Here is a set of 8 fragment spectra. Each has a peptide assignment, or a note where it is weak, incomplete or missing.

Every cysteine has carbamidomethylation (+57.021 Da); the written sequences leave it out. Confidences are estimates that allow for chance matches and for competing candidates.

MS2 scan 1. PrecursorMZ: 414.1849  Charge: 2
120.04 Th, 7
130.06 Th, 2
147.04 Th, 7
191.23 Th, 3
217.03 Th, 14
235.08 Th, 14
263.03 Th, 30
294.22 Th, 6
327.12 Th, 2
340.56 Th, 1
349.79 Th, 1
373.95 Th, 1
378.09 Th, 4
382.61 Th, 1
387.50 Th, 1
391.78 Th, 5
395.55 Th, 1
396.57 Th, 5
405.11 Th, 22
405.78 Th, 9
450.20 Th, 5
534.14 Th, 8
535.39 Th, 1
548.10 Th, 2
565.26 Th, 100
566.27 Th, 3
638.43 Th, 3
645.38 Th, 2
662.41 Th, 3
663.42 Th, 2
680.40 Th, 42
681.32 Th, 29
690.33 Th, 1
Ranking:
1) M[+15.9949]DVATM[+15.9949]K	70%
Annotated peaks:
m/z 147.04: y1
m/z 294.22: y2
m/z 565.26: y5
m/z 680.40: y6
m/z 263.03: b2
m/z 534.14: b5
m/z 378.09: y3-NH3
m/z 662.41: y6-H2O
m/z 120.04: a1
m/z 235.08: a2
m/z 566.27: y5+i

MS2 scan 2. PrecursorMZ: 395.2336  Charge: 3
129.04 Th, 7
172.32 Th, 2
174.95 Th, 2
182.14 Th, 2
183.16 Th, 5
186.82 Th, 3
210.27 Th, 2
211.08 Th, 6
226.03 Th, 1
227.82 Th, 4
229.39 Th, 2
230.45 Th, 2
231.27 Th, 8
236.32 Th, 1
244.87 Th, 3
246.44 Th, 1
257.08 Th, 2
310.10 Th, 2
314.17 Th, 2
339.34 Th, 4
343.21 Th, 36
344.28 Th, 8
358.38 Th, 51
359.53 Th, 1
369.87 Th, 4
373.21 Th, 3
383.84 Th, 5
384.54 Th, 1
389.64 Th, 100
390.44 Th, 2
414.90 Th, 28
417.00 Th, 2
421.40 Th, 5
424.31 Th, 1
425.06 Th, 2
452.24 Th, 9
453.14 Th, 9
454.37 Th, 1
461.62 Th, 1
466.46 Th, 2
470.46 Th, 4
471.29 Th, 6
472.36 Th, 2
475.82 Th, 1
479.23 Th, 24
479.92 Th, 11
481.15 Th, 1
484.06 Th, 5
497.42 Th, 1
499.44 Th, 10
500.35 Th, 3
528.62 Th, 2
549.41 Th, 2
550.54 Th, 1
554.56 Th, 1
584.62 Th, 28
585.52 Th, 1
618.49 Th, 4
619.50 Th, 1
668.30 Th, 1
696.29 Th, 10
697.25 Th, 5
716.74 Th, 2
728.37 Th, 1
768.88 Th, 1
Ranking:
1) QVQPIMRRR	80%
Annotated peaks:
m/z 414.90: y6^2
m/z 479.23: y7^2
m/z 211.08: b2-NH3

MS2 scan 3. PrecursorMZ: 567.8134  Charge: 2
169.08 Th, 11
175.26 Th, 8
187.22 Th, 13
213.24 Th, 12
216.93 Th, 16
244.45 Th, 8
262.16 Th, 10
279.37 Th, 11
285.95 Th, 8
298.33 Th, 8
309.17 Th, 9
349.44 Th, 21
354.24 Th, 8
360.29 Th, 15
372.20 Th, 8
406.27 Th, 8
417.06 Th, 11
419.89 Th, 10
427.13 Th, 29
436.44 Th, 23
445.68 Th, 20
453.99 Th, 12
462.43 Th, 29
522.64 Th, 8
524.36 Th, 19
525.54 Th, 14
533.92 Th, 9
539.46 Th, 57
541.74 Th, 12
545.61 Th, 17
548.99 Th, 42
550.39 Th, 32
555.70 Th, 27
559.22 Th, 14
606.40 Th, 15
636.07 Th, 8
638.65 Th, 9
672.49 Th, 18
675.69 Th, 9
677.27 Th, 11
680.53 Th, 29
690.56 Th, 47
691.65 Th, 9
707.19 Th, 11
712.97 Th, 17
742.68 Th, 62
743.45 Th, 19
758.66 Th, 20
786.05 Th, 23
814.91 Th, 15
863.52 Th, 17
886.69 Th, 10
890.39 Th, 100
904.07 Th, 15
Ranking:
1) LMSLLDLSSR	80%
Annotated peaks:
m/z 175.26: y1
m/z 262.16: y2
m/z 349.44: y3
m/z 462.43: y4
m/z 690.56: y6
m/z 890.39: y8
m/z 244.45: y2-H2O
m/z 672.49: y6-H2O
m/z 559.22: p-H2O^2
m/z 691.65: y6+i

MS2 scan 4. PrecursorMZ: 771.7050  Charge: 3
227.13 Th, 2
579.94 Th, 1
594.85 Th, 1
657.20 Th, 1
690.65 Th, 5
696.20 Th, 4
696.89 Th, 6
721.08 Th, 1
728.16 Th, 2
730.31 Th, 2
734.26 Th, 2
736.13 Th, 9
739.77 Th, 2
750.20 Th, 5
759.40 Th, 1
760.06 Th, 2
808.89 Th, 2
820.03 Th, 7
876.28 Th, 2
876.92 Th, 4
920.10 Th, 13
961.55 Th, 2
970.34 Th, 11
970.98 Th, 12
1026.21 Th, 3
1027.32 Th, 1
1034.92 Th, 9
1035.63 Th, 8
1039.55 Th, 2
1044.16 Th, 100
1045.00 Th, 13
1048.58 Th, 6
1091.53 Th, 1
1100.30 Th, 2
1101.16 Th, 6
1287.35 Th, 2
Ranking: unknown

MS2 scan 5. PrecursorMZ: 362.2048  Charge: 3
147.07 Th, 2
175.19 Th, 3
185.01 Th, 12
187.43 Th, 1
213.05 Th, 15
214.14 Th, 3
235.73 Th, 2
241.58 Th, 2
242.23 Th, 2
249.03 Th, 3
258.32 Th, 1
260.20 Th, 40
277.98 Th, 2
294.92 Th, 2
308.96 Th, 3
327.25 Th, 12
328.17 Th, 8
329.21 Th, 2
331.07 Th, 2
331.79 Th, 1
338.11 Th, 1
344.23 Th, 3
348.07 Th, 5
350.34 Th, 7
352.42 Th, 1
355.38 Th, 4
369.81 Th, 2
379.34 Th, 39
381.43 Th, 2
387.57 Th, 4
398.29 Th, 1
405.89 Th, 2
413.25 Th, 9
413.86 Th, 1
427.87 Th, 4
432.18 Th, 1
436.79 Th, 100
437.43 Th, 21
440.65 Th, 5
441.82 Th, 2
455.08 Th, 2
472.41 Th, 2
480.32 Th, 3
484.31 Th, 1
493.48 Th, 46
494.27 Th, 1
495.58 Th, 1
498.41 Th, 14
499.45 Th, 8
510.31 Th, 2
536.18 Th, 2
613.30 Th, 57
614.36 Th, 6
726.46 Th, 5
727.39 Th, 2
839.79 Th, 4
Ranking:
1) VLDERPDIK	95%
Formula: C47H81N13O16; Bond coverage: 6 of 8
Annotated peaks:
m/z 147.07: y1
m/z 260.20: y2
m/z 379.34: y6^2
m/z 436.79: y7^2
m/z 493.48: y8^2
m/z 213.05: b2
m/z 613.30: b5
m/z 413.25: b7^2
m/z 185.01: a2
m/z 614.36: b5+i

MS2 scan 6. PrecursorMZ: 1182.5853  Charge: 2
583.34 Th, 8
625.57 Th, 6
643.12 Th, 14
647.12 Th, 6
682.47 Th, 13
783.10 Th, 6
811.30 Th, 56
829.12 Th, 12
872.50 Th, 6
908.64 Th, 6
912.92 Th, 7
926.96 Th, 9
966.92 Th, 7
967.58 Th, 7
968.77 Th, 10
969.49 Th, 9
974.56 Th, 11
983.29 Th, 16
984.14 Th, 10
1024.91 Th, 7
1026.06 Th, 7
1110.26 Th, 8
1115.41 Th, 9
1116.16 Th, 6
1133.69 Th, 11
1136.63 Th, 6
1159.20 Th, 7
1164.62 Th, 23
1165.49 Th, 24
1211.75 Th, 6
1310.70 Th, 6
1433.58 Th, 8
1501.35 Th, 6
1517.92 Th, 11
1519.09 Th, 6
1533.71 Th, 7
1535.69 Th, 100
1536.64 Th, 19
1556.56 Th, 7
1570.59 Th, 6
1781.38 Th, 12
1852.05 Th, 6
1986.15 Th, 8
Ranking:
1) [-17.0265]-QEGTPFSVPVQNNSTIVGFFGR	90%
Formula: C107H158N28O33; Bond coverage: 6 of 21
Annotated peaks:
m/z 583.34: y5
m/z 682.47: y6
m/z 983.29: y9
m/z 1211.75: y11
m/z 1535.69: y14
m/z 643.12: b6
m/z 829.12: b8
m/z 974.56: y18-H2O^2
m/z 1024.91: y19-H2O^2
m/z 811.30: b8-H2O
m/z 984.14: y9+i
m/z 1536.64: y14+i

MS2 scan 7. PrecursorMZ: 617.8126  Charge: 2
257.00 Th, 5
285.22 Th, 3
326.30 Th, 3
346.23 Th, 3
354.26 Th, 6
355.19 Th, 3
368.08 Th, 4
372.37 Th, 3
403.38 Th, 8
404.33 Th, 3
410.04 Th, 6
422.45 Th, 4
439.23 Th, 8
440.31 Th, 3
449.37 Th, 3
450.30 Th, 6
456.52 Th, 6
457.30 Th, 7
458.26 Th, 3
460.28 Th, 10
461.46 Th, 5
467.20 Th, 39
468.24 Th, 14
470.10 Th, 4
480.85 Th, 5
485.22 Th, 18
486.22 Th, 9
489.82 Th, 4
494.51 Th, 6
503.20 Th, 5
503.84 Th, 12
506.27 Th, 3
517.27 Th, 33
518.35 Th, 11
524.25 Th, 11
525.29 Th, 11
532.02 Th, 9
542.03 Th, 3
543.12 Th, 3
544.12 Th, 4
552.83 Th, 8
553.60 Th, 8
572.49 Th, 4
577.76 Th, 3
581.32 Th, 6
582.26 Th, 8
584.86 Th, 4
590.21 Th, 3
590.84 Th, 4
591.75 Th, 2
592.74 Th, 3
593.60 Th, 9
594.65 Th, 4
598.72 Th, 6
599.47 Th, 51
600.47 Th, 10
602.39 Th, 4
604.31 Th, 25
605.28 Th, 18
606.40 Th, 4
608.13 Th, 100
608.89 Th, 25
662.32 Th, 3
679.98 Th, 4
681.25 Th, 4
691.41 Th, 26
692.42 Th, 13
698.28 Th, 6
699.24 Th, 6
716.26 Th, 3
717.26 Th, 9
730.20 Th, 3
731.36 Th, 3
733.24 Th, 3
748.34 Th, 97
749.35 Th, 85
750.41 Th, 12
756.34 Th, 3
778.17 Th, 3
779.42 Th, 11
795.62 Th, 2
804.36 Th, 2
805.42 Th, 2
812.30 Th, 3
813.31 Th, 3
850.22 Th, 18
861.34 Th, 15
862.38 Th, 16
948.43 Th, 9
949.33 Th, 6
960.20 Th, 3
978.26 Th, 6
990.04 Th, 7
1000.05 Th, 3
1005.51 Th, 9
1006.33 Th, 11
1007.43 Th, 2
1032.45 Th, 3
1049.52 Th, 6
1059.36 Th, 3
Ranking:
1) ANAQAYNNGLAK	55%
Annotated peaks:
m/z 779.42: y7
m/z 850.22: y8
m/z 1049.52: y10
m/z 525.29: y10^2
m/z 582.26: y11^2
m/z 257.00: b3
m/z 733.24: b7
m/z 485.22: y5-NH3
m/z 368.08: b4-NH3
m/z 439.23: b5-NH3
m/z 716.26: b7-NH3
m/z 440.31: b5-NH3+i

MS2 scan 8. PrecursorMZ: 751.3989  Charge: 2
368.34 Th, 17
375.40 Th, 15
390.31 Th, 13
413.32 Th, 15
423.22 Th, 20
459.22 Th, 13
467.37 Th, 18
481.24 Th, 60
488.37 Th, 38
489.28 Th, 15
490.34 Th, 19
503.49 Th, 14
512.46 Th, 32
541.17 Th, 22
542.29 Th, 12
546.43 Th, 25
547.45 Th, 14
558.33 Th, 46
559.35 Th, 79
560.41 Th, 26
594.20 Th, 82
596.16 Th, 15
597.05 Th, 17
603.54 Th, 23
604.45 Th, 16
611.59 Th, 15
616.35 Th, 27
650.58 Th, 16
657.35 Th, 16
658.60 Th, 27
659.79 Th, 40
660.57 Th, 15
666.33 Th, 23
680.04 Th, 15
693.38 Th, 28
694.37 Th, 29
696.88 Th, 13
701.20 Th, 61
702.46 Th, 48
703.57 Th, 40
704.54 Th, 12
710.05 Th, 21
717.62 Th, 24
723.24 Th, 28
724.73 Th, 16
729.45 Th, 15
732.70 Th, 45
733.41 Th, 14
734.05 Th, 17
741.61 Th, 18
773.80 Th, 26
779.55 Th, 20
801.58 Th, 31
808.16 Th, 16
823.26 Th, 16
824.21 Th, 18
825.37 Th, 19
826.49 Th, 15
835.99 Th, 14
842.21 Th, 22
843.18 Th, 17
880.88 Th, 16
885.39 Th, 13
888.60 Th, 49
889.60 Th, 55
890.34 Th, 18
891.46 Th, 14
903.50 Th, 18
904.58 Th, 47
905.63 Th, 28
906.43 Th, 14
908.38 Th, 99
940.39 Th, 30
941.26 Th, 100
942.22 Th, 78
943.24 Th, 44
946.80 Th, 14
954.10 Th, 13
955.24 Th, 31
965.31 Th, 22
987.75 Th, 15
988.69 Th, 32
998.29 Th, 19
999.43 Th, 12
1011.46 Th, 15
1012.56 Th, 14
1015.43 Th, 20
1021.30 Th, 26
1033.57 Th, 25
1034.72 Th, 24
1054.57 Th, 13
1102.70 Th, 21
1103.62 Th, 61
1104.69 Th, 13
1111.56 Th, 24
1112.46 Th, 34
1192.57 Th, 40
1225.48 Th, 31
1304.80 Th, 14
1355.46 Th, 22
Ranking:
1) [-17.0265]-QGAQLIELENLYK	70%
Annotated peaks:
m/z 423.22: y3
m/z 666.33: y5
m/z 779.55: y6
m/z 390.31: y6^2
m/z 908.38: y7
m/z 481.24: b5
m/z 594.20: b6
m/z 723.24: b7
m/z 965.31: b9
m/z 1192.57: b11

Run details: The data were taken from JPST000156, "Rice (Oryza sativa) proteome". The sample originates from Oryza sativa. Shotgun proteogenomics of undifferentiated cultured rice cells to build a proteome database that maps peptides to the rice genome and finds novel gene features. Tryptic digests were analysed unfractionated or after strong cation exchange or isoelectric focusing fractionation. Digestion enzyme: trypsin. Spectrometer: LTQ Orbitrap. Fragment m/z values are accurate only to about 0.5.